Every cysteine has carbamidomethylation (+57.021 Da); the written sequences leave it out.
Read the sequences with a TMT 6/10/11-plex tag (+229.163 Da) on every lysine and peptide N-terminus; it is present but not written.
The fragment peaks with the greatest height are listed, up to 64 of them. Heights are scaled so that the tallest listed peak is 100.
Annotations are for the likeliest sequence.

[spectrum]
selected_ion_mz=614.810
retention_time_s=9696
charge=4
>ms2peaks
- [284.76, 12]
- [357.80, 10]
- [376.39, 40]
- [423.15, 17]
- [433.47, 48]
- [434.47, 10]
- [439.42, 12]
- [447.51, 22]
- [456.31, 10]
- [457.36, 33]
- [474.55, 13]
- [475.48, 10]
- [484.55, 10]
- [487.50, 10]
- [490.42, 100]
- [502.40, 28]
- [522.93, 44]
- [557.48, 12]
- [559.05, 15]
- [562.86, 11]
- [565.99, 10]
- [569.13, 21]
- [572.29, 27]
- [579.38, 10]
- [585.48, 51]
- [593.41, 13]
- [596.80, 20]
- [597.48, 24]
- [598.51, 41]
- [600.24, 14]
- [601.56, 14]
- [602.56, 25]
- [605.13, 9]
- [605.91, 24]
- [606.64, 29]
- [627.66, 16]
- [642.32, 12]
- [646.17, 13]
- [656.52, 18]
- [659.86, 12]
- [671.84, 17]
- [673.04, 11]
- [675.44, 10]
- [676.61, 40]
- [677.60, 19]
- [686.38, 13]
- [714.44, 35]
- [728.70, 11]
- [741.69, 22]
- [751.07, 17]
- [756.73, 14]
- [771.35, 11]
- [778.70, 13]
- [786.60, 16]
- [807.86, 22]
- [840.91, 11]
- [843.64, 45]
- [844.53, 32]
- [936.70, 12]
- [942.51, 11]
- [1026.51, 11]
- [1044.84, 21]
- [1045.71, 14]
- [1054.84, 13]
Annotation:
| m/z | ion |
|---|---|
| 376.39 | y1+ +K |
| 433.47 | y2+ +G |
| 490.42 | y3+ +G |
| 714.44 | y5+ +GE[Cation:Ca] |
| 593.41 | y9++ |
| 751.07 | y12++ +SDL |
| 936.70 | y15++ +EEI |
| 457.36 | b2+ +NL |
| 585.48 | b3+ +Q |
| 843.64 | b5+ +EE |
| 439.42 | b2-H2O+ |
| 557.48 | a3+ |
| 357.80 | y5++ or b4++ |
| 434.47 | y2+ isotope |
| 844.53 | b5+ isotope |
Possible identities:
* NLQEEISDLTEQLGEGGK and a calcium ion in place of two protons (+37.947 Da), position not fixed by the fragments 90%
From protein: Myosin-6 (Myh6, Q02566); Residues: 1506-1523; Species: Mus musculus; Neutral mass: 2455.211 Da

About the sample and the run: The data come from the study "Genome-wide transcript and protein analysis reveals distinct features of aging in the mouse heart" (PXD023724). Organism: Mus musculus. Whole hearts lysed in SDS buffer, reduced/alkylated, methanol/chloroform precipitated, Lys-C/trypsin digested, TMT 10-plex labelled, basic reversed-phase fractionated into 24 fractions, LC-MS/MS on Orbitrap Fusion. Recorded for this sample: strain: Diversity Outbred; material: heart; mixed in run: 10 mice of ages 6, 12 and 18 months, both sexes. The protein sample was treated with trypsin for digestion. MS/MS on Orbitrap Fusion, fragmentation by CID. Fragments were measured at unit resolution, so match them within 0.5 m/z.